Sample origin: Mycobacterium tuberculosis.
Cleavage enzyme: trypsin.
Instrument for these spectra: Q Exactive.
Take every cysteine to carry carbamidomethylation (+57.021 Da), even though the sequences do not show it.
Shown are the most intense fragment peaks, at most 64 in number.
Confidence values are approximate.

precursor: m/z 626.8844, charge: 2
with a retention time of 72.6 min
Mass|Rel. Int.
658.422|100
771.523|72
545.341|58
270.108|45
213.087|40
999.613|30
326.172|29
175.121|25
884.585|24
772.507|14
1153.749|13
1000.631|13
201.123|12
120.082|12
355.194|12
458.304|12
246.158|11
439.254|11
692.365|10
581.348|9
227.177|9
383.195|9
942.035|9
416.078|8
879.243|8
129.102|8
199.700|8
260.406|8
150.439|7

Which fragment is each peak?
y1 +R 175.12
y2 +A 246.16
y4 +LV 458.30
y5 +S 545.34
y6 +L 658.42
y7 +L 771.52
y8 +L 884.59
y9 +D 999.61
a2 129.10
int(LS) 201.12
int(PD) 213.09
int(LL) 227.18
int(GPD) 270.11
int(PDL) 326.17
int(GPDL) 383.20
int(PDLL) 439.25

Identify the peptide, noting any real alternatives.
VGPDLLLSLVAR (very strong, 99%)

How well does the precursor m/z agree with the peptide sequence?
Calc. m/z 626.8848, error -0.7 ppm.

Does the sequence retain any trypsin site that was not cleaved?
Count: 0.

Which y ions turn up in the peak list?
y1, y2, y4, y5, y6, y7, y8 and y9.

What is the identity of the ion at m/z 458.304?
The ion observed at m/z 458.304 is y4. It represents the last 4 residues (LVAR), charge 1+.